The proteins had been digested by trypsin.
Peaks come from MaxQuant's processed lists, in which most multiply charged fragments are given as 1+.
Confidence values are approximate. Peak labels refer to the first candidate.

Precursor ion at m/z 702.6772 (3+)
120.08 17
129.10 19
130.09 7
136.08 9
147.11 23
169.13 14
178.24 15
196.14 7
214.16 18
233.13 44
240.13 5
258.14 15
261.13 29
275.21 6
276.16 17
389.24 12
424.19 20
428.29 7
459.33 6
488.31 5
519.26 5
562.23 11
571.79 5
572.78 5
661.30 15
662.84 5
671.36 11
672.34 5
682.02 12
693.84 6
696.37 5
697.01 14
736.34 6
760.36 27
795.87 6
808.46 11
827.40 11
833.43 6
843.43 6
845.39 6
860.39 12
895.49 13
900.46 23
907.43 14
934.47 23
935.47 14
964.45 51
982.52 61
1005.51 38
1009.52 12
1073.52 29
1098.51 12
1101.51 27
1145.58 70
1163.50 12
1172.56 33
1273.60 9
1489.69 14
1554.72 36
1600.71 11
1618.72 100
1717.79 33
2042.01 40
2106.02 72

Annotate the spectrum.
m/z 147.11: y1 +K
m/z 276.16: y2 +E
m/z 389.24: y3 +L
m/z 488.31: y4 +V
m/z 833.43: y7 +SEE
m/z 934.47: y8 +T
m/z 1005.51: y9 +A
m/z 571.79: y10²⁺ +H
m/z 562.23: b4
m/z 661.30: b5 +V
m/z 760.36: b6 +V
m/z 907.43: b7 +F
m/z 964.45: b8 +G
m/z 1101.51: b9 +H
m/z 1172.56: b10 +A
m/z 1273.60: b11 +T
m/z 1489.69: b13 +SE
m/z 1618.72: b14 +E
m/z 1717.79: b15 +V
m/z 129.10: y1-H2O
m/z 130.09: y1-NH3
m/z 258.14: y2-H2O
m/z 696.37: b6-CH4SO
m/z 843.43: b7-CH4SO
m/z 900.46: b8-CH4SO
m/z 736.34: b13-H2O²⁺
m/z 1554.72: b14-CH4SO
m/z 1600.71: b14-H2O
m/z 1073.52: a9
m/z 697.01: prec-NH3³⁺
m/z 2106.02: prec
m/z 120.08: immonium F

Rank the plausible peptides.
1. M(+15.99)REEVVFGHATSEEVLEK - almost certain

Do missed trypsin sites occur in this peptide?
1 in total, after R2.

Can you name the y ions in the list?
y1, y2, y3, y4, y7, y8, y9 and y10.